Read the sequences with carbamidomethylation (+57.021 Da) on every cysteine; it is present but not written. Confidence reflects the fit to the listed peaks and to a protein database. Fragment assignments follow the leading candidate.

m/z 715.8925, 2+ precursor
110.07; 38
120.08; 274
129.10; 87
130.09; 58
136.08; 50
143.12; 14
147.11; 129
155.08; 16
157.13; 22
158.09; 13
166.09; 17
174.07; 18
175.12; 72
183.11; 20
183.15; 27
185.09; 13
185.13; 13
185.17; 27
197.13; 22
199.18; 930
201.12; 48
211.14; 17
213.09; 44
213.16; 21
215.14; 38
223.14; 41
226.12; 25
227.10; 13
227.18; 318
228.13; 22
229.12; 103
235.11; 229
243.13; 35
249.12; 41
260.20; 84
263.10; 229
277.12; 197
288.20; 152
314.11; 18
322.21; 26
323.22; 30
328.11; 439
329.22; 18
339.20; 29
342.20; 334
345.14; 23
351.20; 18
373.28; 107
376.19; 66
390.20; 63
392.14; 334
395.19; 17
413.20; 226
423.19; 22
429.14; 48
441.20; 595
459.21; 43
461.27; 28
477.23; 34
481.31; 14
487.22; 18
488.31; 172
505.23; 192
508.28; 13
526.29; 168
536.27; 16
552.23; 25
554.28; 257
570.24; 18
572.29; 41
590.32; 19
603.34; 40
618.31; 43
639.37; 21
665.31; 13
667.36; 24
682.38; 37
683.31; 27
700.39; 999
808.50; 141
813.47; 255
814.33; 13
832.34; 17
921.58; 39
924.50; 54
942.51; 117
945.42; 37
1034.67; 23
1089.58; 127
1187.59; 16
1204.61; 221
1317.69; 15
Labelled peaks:
- imm F, 120.08
- y1-H2O, 129.10
- y1-NH3, 130.09
- y1, 147.11
- internal IP-CO, 183.15
- internal PD-CO, 185.09
- a2, 199.18
- internal LD-CO, 201.12
- internal IP, 211.14
- internal PD, 213.09
- internal EI-CO, 215.14
- b2, 227.18
- internal LD, 229.12
- internal DF-CO, 235.11
- internal EI, 243.13
- internal FE-CO, 249.12
- y2, 260.20
- internal DF, 263.10
- internal FE, 277.12
- internal PDD, 328.11
- b3, 342.20
- y3, 373.28
- internal LDF, 376.19
- internal FEI, 390.20
- internal DFE, 392.14
- internal IPDD, 441.20
- y4, 488.31
- internal LDFE, 505.23
- internal PDDLI, 554.28
- a5, 590.32
- y5, 603.34
- b5, 618.31
- y6-H2O, 682.38
- y6, 700.39
- y7, 813.47
- y8-H2O, 924.50
- y8, 942.51
- y9, 1089.58
- y10, 1204.61
- y11, 1317.69
Call: ILDFEIPDDLIK
Chance of being right: 99%
Not ruled out: -
Mods: none
Calculated monoisotopic mass: 1429.7704 Da
Precursor mass error: -0.0 ppm
Explained intensity: 80%
Backbone bonds with an ion: 11 of 11
Measured neutral mass: 1429.770 Da
Stretches of unproven order: none

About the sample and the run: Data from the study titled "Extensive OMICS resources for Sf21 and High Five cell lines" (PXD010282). Species in the dataset: Spodoptera frugiperda and Trichoplusia ni. Sample conditions: strain: Sf21; material: cells; extract: tryptic peptides, high pH reversed-phase prefractionated; method: MaxQuant Andromeda peak list, HCD FTMS. The proteins underwent trypsin digestion. Processing: isotope clusters collapsed and converted to charge 1; other peaks left as measured.